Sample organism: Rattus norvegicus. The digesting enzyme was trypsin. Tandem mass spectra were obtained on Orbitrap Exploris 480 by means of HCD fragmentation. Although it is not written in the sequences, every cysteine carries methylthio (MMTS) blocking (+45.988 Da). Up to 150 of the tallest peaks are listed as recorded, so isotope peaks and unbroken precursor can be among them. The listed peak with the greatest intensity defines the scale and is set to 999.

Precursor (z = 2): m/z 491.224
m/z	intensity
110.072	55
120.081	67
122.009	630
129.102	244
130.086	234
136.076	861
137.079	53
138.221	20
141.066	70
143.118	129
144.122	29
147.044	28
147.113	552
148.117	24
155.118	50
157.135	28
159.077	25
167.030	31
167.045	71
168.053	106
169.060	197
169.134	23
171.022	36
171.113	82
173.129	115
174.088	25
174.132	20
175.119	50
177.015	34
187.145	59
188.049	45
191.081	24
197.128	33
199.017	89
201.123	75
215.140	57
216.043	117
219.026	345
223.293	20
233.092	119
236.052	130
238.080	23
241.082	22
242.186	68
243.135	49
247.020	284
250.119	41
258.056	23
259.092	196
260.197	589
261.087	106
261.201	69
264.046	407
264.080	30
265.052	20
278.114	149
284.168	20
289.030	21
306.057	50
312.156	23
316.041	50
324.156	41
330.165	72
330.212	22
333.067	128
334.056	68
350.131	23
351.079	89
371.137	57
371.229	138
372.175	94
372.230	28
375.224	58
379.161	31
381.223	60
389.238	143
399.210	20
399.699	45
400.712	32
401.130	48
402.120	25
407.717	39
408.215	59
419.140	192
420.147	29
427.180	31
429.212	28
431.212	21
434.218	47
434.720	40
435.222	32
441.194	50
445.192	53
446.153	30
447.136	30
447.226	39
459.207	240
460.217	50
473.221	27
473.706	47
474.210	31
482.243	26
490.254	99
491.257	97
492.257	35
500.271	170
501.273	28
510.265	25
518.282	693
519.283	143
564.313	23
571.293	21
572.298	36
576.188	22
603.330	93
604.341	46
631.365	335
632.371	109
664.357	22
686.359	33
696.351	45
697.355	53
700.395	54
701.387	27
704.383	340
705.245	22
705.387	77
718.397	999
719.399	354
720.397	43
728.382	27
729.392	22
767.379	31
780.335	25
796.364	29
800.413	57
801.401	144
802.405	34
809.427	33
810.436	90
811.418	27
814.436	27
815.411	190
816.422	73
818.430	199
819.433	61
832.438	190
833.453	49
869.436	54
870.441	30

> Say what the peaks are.
147.113 is y1 +K | 260.197 is y2 +I | 389.238 is y3 +E | 518.282 is y4 +E | 631.365 is y5 +L | 718.397 is y6 +S | 832.438 is y7 +N | 264.046 is b2 +CN | 351.079 is b3 +S | 129.102 is y1-H2O | 130.086 is y1-NH3 | 242.186 is y2-H2O | 371.229 is y3-H2O | 500.271 is y4-H2O | 814.436 is y7-H2O | 815.411 is y7-NH3 | 407.717 is y7-H2O++ | 408.215 is y7-NH3++ | 247.020 is b2-NH3 | 333.067 is b3-H2O | 334.056 is b3-NH3 | 446.153 is b4-H2O | 447.136 is b4-NH3 | 122.009 is a1 | 236.052 is a2 | 173.129 is int. SL-CO | 201.123 is int. SL | 215.140 is int. LE-CO | 241.082 is int. EE-H2O | 243.135 is int. LE | 259.092 is int. EE | 312.156 is int. SLE-H2O | 330.165 is int. SLE | 372.175 is int. LEE | 459.207 is int. SLEE | 148.117 is y1 isotope | 174.132 is int. SL-CO isotope | 261.201 is y2 isotope | 265.052 is b2 isotope | 372.230 is y3-H2O isotope | 501.273 is y4-H2O isotope | 519.283 is y4 isotope | 632.371 is y5 isotope | 719.399 is y6 isotope | 720.397 is y6 2nd isotope | 816.422 is y7-NH3 isotope

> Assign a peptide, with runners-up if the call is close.
CNSLEEIK, confident

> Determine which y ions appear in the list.
y1, y2, y3, y4, y5, y6 and y7.